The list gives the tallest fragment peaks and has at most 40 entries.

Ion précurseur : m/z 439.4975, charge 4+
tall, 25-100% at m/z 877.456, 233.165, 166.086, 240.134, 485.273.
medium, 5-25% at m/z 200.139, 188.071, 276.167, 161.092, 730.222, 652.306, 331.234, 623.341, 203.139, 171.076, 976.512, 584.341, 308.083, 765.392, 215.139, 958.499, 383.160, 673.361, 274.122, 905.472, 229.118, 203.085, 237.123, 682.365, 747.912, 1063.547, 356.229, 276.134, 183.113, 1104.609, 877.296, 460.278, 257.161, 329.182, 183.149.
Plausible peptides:
1) FITSAKGAKVEYEKAL, probability 90%
Modified residues: none
Matched intensity: 18%
Bond coverage: 5 of 15
From protein: Chaperonin homolog Hsp-60, mitochondrial (hsp-60, P50140)
Protein positions: 219-234
Order not fixed by the main ion series: F1-I2, T3-E11, A15-L16
Labelled peaks:
203.139  y2
233.165  a2
331.234  y3
460.278  y4
623.341  y5
747.912  y14++

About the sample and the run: Sampled organism(s): Caenorhabditis elegans. Conditions of this sample: strain: syp-4::ha(ie29); gfp::cosa-1(meIs8); genotype: HA-tagged SYP-4, GFP-tagged COSA-1; material: meiotic nuclei from germline; time: young adult (48 hours after L1); medium: peptone-enriched nematode growth medium with E. coli OP50; treatment: bait: anti-HA antibody (SYP-4::HA); extract: anti-HA immunoprecipitation, in-gel digestion. Cleavage enzyme: chymotrypsin.